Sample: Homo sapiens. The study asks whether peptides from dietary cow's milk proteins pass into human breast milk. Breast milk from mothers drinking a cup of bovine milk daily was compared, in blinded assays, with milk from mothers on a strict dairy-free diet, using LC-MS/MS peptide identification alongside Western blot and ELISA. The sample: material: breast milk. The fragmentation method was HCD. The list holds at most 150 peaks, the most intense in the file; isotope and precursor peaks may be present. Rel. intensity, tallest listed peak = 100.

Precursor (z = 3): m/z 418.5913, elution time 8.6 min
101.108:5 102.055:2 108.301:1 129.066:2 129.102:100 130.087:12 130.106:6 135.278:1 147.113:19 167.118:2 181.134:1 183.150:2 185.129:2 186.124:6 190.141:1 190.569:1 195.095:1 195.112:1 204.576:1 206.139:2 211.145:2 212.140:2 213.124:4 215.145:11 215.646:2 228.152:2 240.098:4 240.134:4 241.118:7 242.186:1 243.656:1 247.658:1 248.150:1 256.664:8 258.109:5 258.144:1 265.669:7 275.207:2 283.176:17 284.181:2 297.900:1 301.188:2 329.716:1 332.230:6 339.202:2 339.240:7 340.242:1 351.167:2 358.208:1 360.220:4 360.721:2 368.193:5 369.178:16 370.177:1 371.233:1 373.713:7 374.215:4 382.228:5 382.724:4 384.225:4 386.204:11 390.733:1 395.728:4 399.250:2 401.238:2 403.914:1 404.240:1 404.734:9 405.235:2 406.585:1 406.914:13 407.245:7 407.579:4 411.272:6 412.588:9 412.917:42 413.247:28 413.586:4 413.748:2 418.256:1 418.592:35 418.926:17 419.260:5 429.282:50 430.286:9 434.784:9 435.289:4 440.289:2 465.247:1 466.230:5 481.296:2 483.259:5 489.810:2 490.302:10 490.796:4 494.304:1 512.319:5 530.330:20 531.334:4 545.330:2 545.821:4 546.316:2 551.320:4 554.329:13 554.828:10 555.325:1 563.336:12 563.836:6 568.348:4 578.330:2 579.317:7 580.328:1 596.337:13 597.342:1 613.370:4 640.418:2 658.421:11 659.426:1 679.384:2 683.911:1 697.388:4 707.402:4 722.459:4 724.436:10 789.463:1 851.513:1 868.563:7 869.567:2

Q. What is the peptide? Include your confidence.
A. KEQPLKTPGKK, probability 99%

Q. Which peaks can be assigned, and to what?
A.
a1: 101.11
immonium E: 102.06
y1-18: 129.10
y1-17: 130.09
y1-18 iso1: 130.11
y1: 147.11
int(PL-28): 183.15
int(GK): 186.12
int(PL): 211.15
y4^2: 215.15
y4^2 iso1: 215.65
int(EQ-18): 240.10
b2-18: 240.13
b2-17: 241.12
int(LK): 242.19
y5-18^2: 256.66
int(EQ): 258.11
b2: 258.14
y5^2: 265.67
y2: 275.21
int(PGK): 283.18
int(PGK) iso1: 284.18
y6^2: 329.72
y3: 332.23
int(QPL): 339.20
int(PLK): 339.24
int(PLK) iso1: 340.24
a3: 358.21
b3-18: 368.19
b3-17: 369.18
b3-17 iso1: 370.18
int(KTPG): 384.23
b3: 386.20
b7-18^2: 404.24
b7-17^2: 404.73
b7-17^2 iso1: 405.24
y4-18: 411.27
parent-18^3: 412.59
parent-17^3: 412.92
parent-17^3 iso1: 413.25
parent-17^3 iso2: 413.59
parent^3: 418.59
parent^3 iso1: 418.93
parent^3 iso2: 419.26
y4: 429.28
y4 iso1: 430.29
y8^2: 434.78
y8^2 iso1: 435.29
int(PLKT): 440.29
b4-18: 465.25
b4-17: 466.23
b4: 483.26
y9-18^2: 489.81
y9-17^2: 490.30
y5-18: 512.32
y5: 530.33
y5 iso1: 531.33
b10-18^2: 545.33
b10-17^2: 545.82
b10^2: 554.33
b10^2 iso1: 554.83
b10^2 iso2: 555.33
y10^2: 563.34
y10^2 iso1: 563.84
a5: 568.35
b5-18: 578.33
b5-17: 579.32
b5: 596.34
b5 iso1: 597.34
y6-18: 640.42
y6: 658.42
y6 iso1: 659.43
b6-17: 707.40
b6: 724.44
y8: 868.56
y8 iso1: 869.57

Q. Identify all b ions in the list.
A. b2, b3, b4, b5, b6 and b10.

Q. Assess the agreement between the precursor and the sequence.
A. +1.4 ppm, based on a calculated m/z of 418.5907.

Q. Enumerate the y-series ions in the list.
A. y1, y2, y3, y4, y5, y6, y8 and y10.

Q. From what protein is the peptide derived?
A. Parathyroid hormone-related protein (PTHLH, P12272), residues 115 to 125.